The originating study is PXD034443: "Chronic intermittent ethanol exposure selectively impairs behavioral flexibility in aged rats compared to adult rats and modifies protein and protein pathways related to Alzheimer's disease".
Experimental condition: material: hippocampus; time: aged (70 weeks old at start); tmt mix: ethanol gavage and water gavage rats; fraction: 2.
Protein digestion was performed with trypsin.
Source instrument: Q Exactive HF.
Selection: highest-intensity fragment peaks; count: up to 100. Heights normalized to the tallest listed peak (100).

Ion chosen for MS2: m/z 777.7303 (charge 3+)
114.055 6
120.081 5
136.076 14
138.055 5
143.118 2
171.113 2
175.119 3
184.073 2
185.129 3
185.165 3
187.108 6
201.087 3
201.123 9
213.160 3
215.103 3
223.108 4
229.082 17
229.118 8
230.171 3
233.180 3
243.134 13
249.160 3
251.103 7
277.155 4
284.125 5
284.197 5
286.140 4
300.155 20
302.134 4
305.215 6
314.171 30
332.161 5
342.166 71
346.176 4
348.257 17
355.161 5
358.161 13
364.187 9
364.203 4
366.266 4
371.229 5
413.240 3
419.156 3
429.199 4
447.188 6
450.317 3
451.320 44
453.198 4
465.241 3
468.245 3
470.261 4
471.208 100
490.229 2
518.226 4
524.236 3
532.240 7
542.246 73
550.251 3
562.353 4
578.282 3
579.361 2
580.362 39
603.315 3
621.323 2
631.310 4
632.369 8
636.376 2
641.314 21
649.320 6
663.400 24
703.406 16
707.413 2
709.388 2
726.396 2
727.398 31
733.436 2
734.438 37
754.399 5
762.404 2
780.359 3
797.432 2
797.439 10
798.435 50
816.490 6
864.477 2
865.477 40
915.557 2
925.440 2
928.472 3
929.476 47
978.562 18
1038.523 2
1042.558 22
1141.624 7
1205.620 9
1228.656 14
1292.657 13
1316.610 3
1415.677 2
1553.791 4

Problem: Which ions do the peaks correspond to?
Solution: 471.21 is b4 | 542.25 is b5 | 342.17 is b3 | 798.44 is y4 | 929.48 is y5 | 451.32 is y1 | 865.48 is y5-CH4SO | 580.36 is y2 | 734.44 is y4-CH4SO | 727.40 is y3 | 314.17 is a3 | 663.40 is y3-CH4SO | 1042.56 is y6 | 641.31 is b6 | 300.16 is internal EAV | 978.56 is y6-CH4SO | 229.08 is b2 | 1228.66 is y8-CH4SO | 136.08 is imm Y | 243.13 is internal LE | 1292.66 is y8 | 358.16 is internal DLE | 201.12 is internal DL-CO | 1205.62 is y7 | 364.19 is internal SYL | 229.12 is internal DL | 251.10 is internal SY | 1141.62 is y7-CH4SO | 187.11 is internal VS | 305.22 is tag ion | 114.06 is b1 | 754.40 is b7 | 284.13 is internal DVS-H2O | 284.20 is internal AVL | 286.14 is internal ADV | 429.20 is internal DLEA | 277.16 is internal YL | 302.13 is internal DVS | 346.18 is internal SYL-H2O | 562.35 is y2-H2O | 223.11 is internal SY-CO | 364.20 is y3^2+ | 453.20 is b4-H2O | 185.17 is internal VL-CO | 213.16 is internal VL | 215.10 is internal DV | 185.13 is internal LA | 249.16 is internal YL-CO | 465.24 is y5^2+ | 201.09 is a2 | 603.32 is y7^2+ | 413.24 is internal LEAV | 524.24 is b5-H2O | 143.12 is internal AV-CO | 709.39 is y3-H2O | 171.11 is internal AV

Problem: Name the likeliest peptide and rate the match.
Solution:
- [+42.0106]-ADLEAVLADVSYLMAM[+15.9949]EK[+304.2071]	99%

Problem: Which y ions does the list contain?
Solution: y1, y2, y3, y4, y5, y6, y7 and y8.